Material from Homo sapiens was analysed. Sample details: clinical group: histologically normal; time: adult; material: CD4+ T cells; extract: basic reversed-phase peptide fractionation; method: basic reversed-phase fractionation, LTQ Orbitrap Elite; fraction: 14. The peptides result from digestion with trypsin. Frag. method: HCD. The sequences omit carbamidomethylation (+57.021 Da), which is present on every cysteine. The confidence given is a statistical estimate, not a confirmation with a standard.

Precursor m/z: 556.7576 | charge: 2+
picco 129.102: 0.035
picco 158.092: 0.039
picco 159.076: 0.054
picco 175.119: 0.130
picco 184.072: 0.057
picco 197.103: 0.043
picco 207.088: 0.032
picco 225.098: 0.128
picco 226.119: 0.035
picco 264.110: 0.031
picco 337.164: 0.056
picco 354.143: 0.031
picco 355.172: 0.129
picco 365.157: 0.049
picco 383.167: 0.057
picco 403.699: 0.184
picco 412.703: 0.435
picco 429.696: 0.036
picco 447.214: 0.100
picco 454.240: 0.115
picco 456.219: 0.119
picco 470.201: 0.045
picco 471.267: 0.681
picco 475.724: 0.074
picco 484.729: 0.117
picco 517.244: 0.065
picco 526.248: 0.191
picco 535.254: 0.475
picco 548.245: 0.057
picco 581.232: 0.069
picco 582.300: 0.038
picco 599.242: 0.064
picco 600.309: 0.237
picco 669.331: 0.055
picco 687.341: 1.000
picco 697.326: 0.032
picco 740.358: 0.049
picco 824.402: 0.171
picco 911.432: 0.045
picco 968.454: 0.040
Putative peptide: [Carbamyl]-TGSHSEPQAR
Match confidence: firm
Elemental formula: C43H69N17O18
Mass error: -0.0 ppm
Backbone bonds with an ion: 7 of 9
From protein: Constitutive coactivator of PPAR-gamma-like protein 1 (FAM120A, Q9NZB2)
Location: 485-494
Taxon: Homo sapiens
Peak assignments:
ion	m/z
y1-NH3	158.092
y1	175.119
b2-H2O	184.072
int(SH-CO)	197.103
int(SH-H2O)	207.088
int(SH)	225.098
int(PQ)	226.119
int(HSE)	354.143
y7-H2O++	403.699
y7++	412.703
y8-H2O++	447.214
y4-NH3	454.240
y8++	456.219
y4	471.267
y9-H2O++	475.724
y9++	484.729
p-NH3++	548.245
y5-H2O	582.300
y5	600.309
y6-H2O	669.331
y6	687.341
y7	824.402
y8	911.432
y9	968.454